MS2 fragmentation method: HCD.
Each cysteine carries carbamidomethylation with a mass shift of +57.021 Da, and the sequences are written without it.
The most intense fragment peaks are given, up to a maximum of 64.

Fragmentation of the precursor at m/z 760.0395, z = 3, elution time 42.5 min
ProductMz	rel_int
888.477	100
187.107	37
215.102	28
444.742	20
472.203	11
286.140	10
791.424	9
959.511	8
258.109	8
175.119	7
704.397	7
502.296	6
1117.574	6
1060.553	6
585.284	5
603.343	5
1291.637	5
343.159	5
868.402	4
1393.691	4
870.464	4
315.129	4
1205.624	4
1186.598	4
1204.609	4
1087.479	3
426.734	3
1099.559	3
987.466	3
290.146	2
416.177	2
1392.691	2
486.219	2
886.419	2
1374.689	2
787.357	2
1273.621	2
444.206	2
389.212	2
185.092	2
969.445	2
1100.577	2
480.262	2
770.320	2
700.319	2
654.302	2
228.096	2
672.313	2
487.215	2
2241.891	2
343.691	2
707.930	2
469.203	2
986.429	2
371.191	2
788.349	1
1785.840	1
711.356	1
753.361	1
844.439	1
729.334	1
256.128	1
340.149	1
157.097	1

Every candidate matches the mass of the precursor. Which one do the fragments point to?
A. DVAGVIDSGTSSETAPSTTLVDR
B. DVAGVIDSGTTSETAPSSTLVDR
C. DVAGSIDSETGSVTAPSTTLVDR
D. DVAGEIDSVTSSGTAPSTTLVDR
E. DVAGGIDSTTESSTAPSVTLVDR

Answer: D

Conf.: almost certain, 99%
Marked peaks:
  157.097 internal PS-CO
  175.119 y1
  185.092 internal PS
  187.107 a2
  215.102 b2
  256.128 internal APS
  258.109 internal AGE
  286.140 b3
  290.146 y2
  343.159 b4
  343.691 y6-H2O^2
  371.191 internal AGEI
  389.212 y3
  444.206 a5
  444.742 y8^2
  472.203 b5
  480.262 y9^2
  502.296 y4
  585.284 b6
  603.343 y5
  700.319 b7
  704.397 y6
  787.357 b8
  791.424 y7
  868.402 b9-H2O
  870.464 y8-H2O
  886.419 b9
  888.477 y8
  959.511 y9
  969.445 b10-H2O
  987.466 b10
  1060.553 y10
  1099.559 y11-H2O
  1100.577 y11-NH3
  1117.574 y11
  1186.598 y12-H2O
  1204.609 y12
  1273.621 y13-H2O
  1291.637 y13
  1374.689 y14-H2O
  1392.691 y14